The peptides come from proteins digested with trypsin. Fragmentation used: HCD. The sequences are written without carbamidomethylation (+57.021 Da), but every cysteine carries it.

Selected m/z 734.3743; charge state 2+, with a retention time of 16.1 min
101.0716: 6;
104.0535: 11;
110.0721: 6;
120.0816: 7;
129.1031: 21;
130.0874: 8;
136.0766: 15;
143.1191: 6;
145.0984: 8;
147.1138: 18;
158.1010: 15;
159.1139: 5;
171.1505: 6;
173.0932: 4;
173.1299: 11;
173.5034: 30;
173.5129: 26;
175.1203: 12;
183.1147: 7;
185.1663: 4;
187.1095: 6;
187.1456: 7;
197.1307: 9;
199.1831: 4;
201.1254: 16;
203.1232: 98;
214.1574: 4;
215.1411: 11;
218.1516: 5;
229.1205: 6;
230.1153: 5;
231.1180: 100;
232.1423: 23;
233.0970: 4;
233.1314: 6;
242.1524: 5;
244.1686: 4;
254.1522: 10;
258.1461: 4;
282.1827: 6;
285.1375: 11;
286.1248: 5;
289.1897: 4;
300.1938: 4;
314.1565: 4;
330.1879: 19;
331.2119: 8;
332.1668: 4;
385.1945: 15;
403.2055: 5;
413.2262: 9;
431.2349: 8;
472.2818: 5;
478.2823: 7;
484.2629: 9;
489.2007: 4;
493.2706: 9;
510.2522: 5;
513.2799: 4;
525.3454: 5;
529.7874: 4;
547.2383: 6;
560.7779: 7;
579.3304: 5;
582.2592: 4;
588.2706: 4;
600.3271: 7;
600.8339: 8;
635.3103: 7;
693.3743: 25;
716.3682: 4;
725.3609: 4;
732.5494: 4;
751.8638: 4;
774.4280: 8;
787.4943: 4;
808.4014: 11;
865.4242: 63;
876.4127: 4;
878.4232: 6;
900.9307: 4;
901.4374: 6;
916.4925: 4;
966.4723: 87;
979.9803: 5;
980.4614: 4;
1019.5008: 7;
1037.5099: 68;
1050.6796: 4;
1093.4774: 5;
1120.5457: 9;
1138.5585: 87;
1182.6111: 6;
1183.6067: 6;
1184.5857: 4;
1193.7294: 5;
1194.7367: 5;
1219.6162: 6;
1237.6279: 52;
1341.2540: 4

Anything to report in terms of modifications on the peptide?
Negative.

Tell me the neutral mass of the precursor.
Applying (m/z − 1.00728) × 2 yields 1466.734 Da.

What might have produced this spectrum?
MVVTATGDNTFVGR, 0.99

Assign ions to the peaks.
M immonium: 104.0535
F immonium: 120.0816
int(TA-CO): 145.0984
int(TA): 173.0932
int(VT-CO): 173.1299
y1: 175.1203
int(VT-H2O): 183.1147
int(VT): 201.1254
a2: 203.1232
int(ATG): 230.1153
b2: 231.1180
y2: 232.1423
int(VVT-H2O): 282.1827
int(VVT): 300.1938
b3: 330.1879
y3: 331.2119
b4-H2O: 413.2262
b4: 431.2349
y4: 478.2823
b5-H2O: 484.2629
y10-H2O++: 510.2522
y11-H2O++: 560.7779
y5: 579.3304
y6: 693.3743
precursor-H2O++: 725.3609
y7: 808.4014
y8: 865.4242
y9: 966.4723
y10-H2O: 1019.5008
y10: 1037.5099
y11-H2O: 1120.5457
y11: 1138.5585
y12-H2O: 1219.6162
y12: 1237.6279

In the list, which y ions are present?
y1, y2, y3, y4, y5, y6, y7, y8, y9, y10, y11 and y12.

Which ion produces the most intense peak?
m/z 231.1180 is identified as b2, representing the first 2 residues (MV), charge 1+.